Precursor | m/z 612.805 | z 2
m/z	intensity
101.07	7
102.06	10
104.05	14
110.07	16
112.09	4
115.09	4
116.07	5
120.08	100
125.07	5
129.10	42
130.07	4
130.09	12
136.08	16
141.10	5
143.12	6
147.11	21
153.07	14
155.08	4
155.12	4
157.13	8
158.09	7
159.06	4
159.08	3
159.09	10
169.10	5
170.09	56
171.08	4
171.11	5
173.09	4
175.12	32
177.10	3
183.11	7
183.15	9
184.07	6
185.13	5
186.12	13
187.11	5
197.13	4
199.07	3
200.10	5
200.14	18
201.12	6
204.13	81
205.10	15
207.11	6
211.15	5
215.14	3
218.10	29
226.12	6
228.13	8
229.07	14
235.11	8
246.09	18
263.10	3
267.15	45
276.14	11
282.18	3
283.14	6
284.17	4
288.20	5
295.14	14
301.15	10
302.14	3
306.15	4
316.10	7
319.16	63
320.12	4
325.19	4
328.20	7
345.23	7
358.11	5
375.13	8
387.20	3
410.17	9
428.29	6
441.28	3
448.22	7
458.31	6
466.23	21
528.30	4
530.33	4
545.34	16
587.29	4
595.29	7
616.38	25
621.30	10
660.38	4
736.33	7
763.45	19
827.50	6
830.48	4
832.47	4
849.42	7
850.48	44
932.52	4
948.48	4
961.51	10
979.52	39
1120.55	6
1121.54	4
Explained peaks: 175.12 (y1), 288.20 (y2), 345.23 (y3), 458.31 (y4), 545.34 (y5), 616.38 (y6), 763.45 (y7), 850.48 (y8), 979.52 (y9), 246.09 (b2), 375.13 (b3), 158.09 (y1-NH3), 328.20 (y3-NH3), 441.28 (y4-NH3), 832.47 (y8-H2O), 961.51 (y9-H2O), 229.07 (b2-NH3), 358.11 (b3-NH3), 218.10 (a2), 306.15 (int(SFA)), 102.06 (immonium E), 104.05 (immonium M), 112.09 (immonium R-NH3), 120.08 (immonium F)
Proposed peptides:
1. NMESFASLGLR [almost certain]
Theoretical neutral mass: 1223.5969 Da
Matched intensity: 36%
Backbone bonds with an ion: 9 of 10
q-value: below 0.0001
Organism: Neurospora crassa
Observed mass: 1223.595 Da
Order not fixed by the main ion series: N1-M2

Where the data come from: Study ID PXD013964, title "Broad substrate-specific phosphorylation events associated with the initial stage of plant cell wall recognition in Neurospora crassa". The biological source of the sample is Neurospora crassa. Sample details: strain: FGSC 2489; genotype: wild type; medium: Vogel's salts, pre-grown on 2% sucrose; treatment: cellobiose; dose: 0.5%; time: 2 minute. Protein cleavage by trypsin. The peptides were measured on Q Exactive.